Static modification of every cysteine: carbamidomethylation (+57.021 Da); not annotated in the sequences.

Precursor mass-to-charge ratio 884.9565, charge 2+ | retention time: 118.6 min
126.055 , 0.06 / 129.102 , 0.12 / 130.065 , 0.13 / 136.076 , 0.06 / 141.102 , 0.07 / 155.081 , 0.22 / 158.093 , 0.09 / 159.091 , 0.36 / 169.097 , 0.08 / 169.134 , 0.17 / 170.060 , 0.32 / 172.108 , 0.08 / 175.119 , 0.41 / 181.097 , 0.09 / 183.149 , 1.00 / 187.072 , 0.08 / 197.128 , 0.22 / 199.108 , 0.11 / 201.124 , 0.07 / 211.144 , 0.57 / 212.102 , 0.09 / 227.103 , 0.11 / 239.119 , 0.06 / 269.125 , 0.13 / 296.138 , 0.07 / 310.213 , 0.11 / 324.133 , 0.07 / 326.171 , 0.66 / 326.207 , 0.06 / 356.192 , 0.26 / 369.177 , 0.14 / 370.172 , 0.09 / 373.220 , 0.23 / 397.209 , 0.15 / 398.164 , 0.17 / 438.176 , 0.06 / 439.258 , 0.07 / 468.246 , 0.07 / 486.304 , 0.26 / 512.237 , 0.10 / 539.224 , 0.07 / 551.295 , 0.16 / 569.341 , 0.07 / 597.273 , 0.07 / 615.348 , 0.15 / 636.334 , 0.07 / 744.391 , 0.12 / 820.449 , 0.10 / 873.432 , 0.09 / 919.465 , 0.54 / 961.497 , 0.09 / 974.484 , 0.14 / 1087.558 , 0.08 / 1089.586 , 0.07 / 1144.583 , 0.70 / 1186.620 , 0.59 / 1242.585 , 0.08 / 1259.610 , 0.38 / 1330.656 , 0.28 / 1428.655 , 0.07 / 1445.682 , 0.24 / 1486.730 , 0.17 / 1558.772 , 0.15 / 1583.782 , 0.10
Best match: LPLDAN[Deamidated]GLTEEELPTR (prob. 99%)
Formula: C76H125N19O29 | Theoretical neutral mass: 1767.8891 Da | Intensity explained: 55% | Cleavages seen: 13 of 15 | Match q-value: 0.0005 | Protein: Uncharacterized protein (CHLRE_14g624900v5, A8IUF4) | Location: 698-713 | Organism: Chlamydomonas reinhardtii
Peak annotations: 175.119 y1, 373.220 y3, 486.304 y4, 615.348 y5, 744.391 y6, 873.432 y7, 974.484 y8, 1087.558 y9, 1144.583 y10, 1259.610 y11, 1330.656 y12, 1445.682 y13, 1558.772 y14, 211.144 b2, 439.258 b4, 158.093 y1-NH3, 356.192 y3-NH3, 1242.585 y11-NH3, 1428.655 y13-NH3, 183.149 a2, 181.097 internal PT-H2O, 187.072 internal DA, 199.108 internal PT, 326.171 internal PLD, 397.209 internal PLDA, 512.237 internal PLDAN[Deamidated]

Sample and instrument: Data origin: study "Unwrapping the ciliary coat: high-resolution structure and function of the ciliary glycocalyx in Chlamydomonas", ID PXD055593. The analysed material came from Chlamydomonas reinhardtii. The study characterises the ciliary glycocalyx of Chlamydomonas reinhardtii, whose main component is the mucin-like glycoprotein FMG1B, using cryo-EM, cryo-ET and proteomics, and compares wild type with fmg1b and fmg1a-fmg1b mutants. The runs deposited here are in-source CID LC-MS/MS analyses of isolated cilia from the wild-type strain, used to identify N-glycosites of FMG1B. Experimental condition: strain: M32; genotype: wild type; material: isolated cilia. Digest: trypsin. The peptide ions were fragmented by HCD; the mass spectrometer was Q Exactive HF.